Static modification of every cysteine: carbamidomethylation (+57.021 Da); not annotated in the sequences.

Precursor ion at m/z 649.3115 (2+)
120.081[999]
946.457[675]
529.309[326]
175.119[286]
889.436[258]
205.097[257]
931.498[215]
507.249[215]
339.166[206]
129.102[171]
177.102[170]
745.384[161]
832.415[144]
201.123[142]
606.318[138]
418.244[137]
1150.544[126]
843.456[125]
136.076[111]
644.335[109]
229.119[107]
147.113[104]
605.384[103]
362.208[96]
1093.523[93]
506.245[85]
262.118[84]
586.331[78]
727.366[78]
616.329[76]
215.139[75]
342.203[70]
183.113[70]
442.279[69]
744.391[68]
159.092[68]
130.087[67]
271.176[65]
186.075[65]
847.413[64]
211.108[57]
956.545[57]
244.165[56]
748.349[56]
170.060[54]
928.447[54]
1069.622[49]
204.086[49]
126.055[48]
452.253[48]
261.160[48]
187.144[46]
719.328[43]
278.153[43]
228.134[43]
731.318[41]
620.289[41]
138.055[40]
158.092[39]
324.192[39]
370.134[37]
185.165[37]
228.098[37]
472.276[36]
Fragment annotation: 175.119 = y1 | 442.279 = y4 | 529.309 = y5 | 644.335 = y6 | 745.384 = y7 | 832.415 = y8 | 889.436 = y9 | 946.457 = y10 | 1093.523 = y11 | 1150.544 = y12 | 205.097 = b2 | 158.092 = y1-NH3 | 271.176 = y2-NH3 | 727.366 = y7-H2O | 928.447 = y10-H2O | 177.102 = a2 | 262.118 = internal GFG | 120.081 = F immonium
ID: FGFGGSTDSGPIR, 99%
Mods: none
Formula: C57H84N16O19
Theoretical neutral mass: 1296.6099 Da
Explained intensity: 52%
Bonds covered: 10 of 12
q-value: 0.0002
Source protein: Disintegrin and metalloproteinase domain-containing protein 12 (ADAM12, O43184)
Species: Homo sapiens
Neutral mass: 1296.608 Da
Residues the ladder does not order: G10-I12

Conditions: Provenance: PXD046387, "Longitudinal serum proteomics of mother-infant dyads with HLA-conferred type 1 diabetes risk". The biological source of the sample is Homo sapiens. Experimental condition: material: serum; clinical group: HLA-conferred type 1 diabetes risk; time: time of delivery. Digestion: trypsin. Fragmentation by HCD; spectra measured on Q Exactive HF.